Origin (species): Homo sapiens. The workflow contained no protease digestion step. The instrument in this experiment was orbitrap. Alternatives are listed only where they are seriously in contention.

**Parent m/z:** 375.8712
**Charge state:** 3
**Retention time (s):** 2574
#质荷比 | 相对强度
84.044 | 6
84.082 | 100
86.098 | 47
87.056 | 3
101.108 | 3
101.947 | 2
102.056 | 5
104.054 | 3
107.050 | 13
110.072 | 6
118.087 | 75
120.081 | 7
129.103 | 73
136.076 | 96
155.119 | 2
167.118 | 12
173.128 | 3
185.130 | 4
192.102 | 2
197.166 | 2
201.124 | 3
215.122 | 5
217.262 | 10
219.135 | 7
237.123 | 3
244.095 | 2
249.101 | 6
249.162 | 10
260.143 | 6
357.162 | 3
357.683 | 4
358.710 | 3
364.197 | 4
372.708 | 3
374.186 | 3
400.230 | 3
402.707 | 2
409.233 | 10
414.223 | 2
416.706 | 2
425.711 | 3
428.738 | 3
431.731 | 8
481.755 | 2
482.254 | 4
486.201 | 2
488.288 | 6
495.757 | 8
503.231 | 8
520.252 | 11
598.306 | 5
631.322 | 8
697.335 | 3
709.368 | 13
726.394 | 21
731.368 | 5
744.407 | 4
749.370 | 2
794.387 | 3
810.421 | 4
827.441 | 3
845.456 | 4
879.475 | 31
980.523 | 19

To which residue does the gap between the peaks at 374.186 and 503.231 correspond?
A difference of 129.045 is observed; it matches glutamate (E), residue mass 129.043.

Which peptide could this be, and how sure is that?
KMNEKLYTV 99%

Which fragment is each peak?
- 84.04: immonium E-H2O
- 84.08: immonium K-NH3
- 86.10: immonium L/I
- 87.06: immonium N
- 101.11: a1
- 102.06: immonium E
- 104.05: immonium M
- 118.09: y1
- 136.08: immonium Y
- 201.12: y2-H2O
- 219.14: y2
- 244.10: NE internal
- 260.14: b2
- 357.16: b3-NH3
- 364.20: b6-NH3++
- 372.71: b6++
- 374.19: b3
- 486.20: b4-NH3
- 495.76: b8-H2O++
- 503.23: b4
- 631.32: b5
- 726.39: b6-H2O
- 744.41: b6